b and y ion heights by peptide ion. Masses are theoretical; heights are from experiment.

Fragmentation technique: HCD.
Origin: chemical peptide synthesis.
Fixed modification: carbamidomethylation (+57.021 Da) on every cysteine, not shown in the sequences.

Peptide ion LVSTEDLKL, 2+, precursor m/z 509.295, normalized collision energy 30
132.102 5 y1
213.160 40 b2
260.197 15 y2
300.192 4 b3
373.281 9 y3
403.219 1 y7 2+
443.748 1 b8 2+
488.308 4 y4
617.350 4 y5
645.309 2 b6
718.398 7 y6
805.430 100 y7
886.488 1 b8
904.499 11 y8

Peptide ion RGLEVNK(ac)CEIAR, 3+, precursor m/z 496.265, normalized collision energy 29
175.119 19 y1
228.632 1 b4 2+
246.156 31 y2
324.660 6 y5 2+
327.214 11 b3
359.240 39 y3
409.713 18 y6 2+
420.240 60 b7 2+
456.257 64 b4
466.735 4 y7 2+
488.283 85 y4
500.256 1 b8 2+
555.325 36 b5
648.313 100 y5
669.368 41 b6
818.419 24 y6
839.473 16 b7
932.462 9 y7
999.504 2 b8
1128.547 4 b9

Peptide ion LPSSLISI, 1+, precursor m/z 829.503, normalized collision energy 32
211.144 10 b2
219.134 5 y2
298.176 9 b3
332.218 3 y3
385.208 78 b4
498.292 100 b5
611.376 33 b6
698.408 10 b7
716.419 12 y7

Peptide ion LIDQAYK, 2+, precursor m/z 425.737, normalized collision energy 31
147.113 9 y1
227.175 9 b2
310.176 24 y2
381.213 17 y3
509.272 15 y4
624.299 100 y5
737.383 42 y6

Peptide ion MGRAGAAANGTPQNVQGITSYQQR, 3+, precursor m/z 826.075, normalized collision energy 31
175.119 20 y1
303.178 10 y2
345.170 6 b3
429.206 7 b10 2+
431.236 14 y3
544.266 6 b6
594.299 16 y4
615.303 14 b7
649.307 9 b14 2+
681.331 42 y5
686.340 18 b8
698.841 8 b15 2+
759.887 9 y13 2+
782.379 80 y6
800.383 25 b9
857.405 12 b10
895.463 21 y7
931.461 35 y17 2+
952.485 98 y8
958.452 100 b11
1080.543 83 y9
1179.612 20 y10
1183.564 11 b13
1293.655 19 y11
1297.607 10 b14
1396.675 6 b15
1518.766 8 y13

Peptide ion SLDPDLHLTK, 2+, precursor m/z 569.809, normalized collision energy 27
147.113 5 y1
201.123 54 b2
248.160 6 y2
316.150 38 b3
361.245 4 y3
363.711 2 y6 2+
412.237 55 y7 2+
469.751 38 y8 2+
498.303 7 y4
526.293 3 y9 2+
611.388 11 y5
641.314 1 b6
726.414 7 y6
778.373 3 b7
823.467 100 y7
891.457 3 b8
938.494 63 y8
992.505 2 b9

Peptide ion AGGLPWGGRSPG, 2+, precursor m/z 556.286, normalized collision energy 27
173.092 3 y2
186.087 12 b3
260.124 1 y3
299.171 14 b4
396.224 2 b5
407.204 100 y8 2+
463.746 2 y9 2+
473.247 3 y5
530.268 17 y6
582.303 2 b6
716.347 10 y7
813.400 67 y8
939.480 1 b10

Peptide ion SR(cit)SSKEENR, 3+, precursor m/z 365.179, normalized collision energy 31
175.119 12 y1
245.124 1 b2
289.162 31 y2
338.175 42 y5 2+
381.691 30 y6 2+
418.204 34 y3
425.207 79 y7 2+
547.247 100 y4
675.342 31 y5
762.374 9 y6
849.406 2 y7

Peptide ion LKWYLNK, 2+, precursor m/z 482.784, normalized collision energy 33
147.113 71 y1
242.186 39 b2
261.156 58 y2
374.240 43 y3
426.242 26 y6 2+
428.266 10 b3
537.303 38 y4
591.329 10 b4
723.382 100 y5
851.477 19 y6

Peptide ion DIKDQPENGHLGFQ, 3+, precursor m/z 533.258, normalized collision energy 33
147.076 100 y1
229.118 22 b2
294.145 11 y2
300.653 6 b5 2+
301.158 2 y5 2+
349.179 4 b6 2+
351.166 2 y3
357.213 6 b3
413.701 1 b7 2+
464.250 6 y4
472.240 16 b4
499.738 11 y9 2+
567.762 15 b10 2+
600.299 66 b5
601.309 23 y5
624.304 5 b11 2+
652.815 15 b12 2+
658.331 9 y6
697.352 1 b6
726.349 4 b13 2+
772.374 21 y7
826.394 2 b7
901.416 3 y8
997.458 1 b9
998.469 4 y9

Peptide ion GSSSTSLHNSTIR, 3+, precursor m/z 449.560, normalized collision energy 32
145.061 30 b2
175.119 26 y1
232.093 1 b3
238.645 16 y4 2+
288.203 8 y2
364.196 82 y6 2+
389.251 10 y3
420.738 23 y7 2+
464.254 43 y8 2+
476.283 76 y4
514.778 54 y9 2+
558.294 51 y10 2+
590.326 100 y5
601.810 44 y11 2+
727.385 81 y6
840.469 18 y7
927.501 20 y8
1028.548 6 y9